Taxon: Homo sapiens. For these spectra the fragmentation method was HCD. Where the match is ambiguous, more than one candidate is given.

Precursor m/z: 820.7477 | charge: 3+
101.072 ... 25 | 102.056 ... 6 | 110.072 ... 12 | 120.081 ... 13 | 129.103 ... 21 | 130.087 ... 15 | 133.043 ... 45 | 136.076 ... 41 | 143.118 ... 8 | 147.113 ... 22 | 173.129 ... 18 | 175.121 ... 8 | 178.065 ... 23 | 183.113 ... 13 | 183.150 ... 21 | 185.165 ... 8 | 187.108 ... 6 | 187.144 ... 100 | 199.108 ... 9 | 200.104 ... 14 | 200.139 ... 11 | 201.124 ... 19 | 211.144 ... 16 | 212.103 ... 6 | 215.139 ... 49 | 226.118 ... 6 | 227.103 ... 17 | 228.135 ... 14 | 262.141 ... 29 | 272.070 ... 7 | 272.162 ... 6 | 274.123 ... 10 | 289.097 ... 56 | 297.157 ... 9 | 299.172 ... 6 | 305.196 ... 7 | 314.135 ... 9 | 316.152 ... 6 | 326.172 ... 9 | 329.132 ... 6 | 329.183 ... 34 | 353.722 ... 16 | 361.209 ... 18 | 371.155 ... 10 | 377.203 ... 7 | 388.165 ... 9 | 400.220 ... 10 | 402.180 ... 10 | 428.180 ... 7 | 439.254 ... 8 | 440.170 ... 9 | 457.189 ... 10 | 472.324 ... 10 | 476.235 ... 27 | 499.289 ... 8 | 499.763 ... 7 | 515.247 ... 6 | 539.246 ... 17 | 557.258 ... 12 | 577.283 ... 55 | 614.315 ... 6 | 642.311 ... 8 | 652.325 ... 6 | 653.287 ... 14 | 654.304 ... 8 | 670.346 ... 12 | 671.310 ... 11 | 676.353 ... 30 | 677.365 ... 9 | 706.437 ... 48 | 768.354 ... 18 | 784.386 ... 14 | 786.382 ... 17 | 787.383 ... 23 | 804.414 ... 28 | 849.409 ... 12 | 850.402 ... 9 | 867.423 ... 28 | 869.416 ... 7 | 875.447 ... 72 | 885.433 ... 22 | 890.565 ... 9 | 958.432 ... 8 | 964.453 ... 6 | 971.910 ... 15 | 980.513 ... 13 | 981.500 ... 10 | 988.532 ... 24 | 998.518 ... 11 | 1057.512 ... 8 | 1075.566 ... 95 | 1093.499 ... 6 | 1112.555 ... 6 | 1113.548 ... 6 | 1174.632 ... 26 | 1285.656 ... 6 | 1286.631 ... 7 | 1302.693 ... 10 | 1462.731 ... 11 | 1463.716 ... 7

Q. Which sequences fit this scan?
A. TINPTDGSVIC(+57.02)QVSLAQVTDVDK - 0.99

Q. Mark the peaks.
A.
Imm-Q	101.072
y(1)-H2O	129.103
y(1)-NH3	130.087
Imm-C(cam)	133.043
y(1)	147.113
internal SL-CO	173.129
internal SL-H2O	183.113
internal SV	187.108
a(2)	187.144
internal PT	199.108
internal AQ	200.104
internal IN-CO	200.139
internal SL	201.124
internal NP	212.103
b(2)	215.139
internal IN	228.135
y(2)	262.141
internal SLA	272.162
internal IC(+57.02)	274.123
internal C(+57.02)Q	289.097
internal AQV	299.172
internal PTD	314.135
internal VTD	316.152
b(3)	329.183
y(3)	361.209
internal PTDG	371.155
internal C(+57.02)QV	388.165
internal SLAQ	400.220
internal IC(+57.02)Q	402.180
internal NPTD	428.180
y(4)	476.235
internal PTDGSV	557.258
y(5)	577.283
a(6)	614.315
b(6)	642.311
y(6)	676.353
b(8)-H2O	768.354
y(7)-NH3	787.383
y(7)	804.414
b(9)-H2O	867.423
y(8)	875.447
b(9)	885.433
b(10)-H2O	980.513
b(10)-NH3	981.500
y(9)	988.532
b(10)	998.518
y(10)	1075.566
y(11)	1174.632
y(12)-NH3	1285.656
y(12)	1302.693
y(13)	1462.731

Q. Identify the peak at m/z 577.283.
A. That peak, m/z 577.283, is y(5): the last 5 residues (TDVDK), charge 1+.